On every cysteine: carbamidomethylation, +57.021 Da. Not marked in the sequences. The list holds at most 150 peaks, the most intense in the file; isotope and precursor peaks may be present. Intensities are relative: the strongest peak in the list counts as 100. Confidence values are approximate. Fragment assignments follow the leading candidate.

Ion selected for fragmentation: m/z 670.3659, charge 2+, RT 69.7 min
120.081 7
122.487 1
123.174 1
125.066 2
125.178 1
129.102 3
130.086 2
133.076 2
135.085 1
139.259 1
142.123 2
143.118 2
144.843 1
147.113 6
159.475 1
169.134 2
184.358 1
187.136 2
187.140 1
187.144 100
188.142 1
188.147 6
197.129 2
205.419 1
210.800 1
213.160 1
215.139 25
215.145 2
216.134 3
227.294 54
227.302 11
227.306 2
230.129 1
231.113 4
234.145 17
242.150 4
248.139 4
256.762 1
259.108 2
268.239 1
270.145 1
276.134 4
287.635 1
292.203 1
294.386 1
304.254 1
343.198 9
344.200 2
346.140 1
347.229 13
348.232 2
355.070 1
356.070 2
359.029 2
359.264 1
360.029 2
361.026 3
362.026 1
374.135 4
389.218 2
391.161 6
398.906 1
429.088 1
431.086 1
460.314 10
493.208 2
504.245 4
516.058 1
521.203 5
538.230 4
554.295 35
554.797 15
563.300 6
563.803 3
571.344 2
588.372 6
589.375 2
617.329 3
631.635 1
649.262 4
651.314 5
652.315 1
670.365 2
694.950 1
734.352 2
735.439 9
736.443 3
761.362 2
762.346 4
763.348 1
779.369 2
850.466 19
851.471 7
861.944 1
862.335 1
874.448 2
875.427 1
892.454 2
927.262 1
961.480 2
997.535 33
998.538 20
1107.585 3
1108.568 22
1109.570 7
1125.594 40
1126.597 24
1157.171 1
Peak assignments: 147.11 y1+, 234.15 y2+, 347.23 y3+, 460.31 y4+, 588.37 y5+, 735.44 y6+, 850.47 y7+, 997.54 y8+, 1125.59 y9+, 563.30 y9++, 215.14 b2+, 343.20 b3+, 129.10 y1-H2O+, 130.09 y1-NH3+, 216.13 y2-H2O+, 571.34 y5-NH3+, 1107.59 y9-H2O+, 1108.57 y9-NH3+, 554.30 y9-H2O++, 197.13 b2-H2O+, 734.35 b6-H2O+, 187.14 a2+, 670.37 prec++, 242.15 IQ internal, 248.14 QF-CO internal, 276.13 QF internal, 389.22 IQF internal, 391.16 QFD internal, 504.25 IQFD internal, 538.23 QFDF internal, 120.08 imm F, 188.15 a2+ 13C, 344.20 b3+ 13C, 348.23 y3+ 13C, 554.80 y9-H2O++ 13C, 563.80 y9++ 13C, 589.38 y5+ 13C, 736.44 y6+ 13C, 851.47 y7+ 13C, 998.54 y8+ 13C, 1109.57 y9-NH3+ 13C, 1126.60 y9+ 13C
Rank 1: TIQFDFQILSK (99%)
Modifications: none; Theoretical neutral mass: 1338.7184 Da; Share of listed intensity explained: 74%; Cleavages seen: 9 of 10; Observed mass: 1338.717 Da; Residues the ladder does not order: T1-I2

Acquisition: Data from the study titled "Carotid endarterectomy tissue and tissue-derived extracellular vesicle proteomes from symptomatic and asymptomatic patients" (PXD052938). The sample under study is from Homo sapiens. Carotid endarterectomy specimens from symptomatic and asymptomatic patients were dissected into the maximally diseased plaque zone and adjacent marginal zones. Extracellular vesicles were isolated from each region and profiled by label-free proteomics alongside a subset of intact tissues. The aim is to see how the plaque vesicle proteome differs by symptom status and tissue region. For digestion, trypsin was used. The measurements used Orbitrap Exploris 480 as the mass spectrometer and HCD for fragmentation.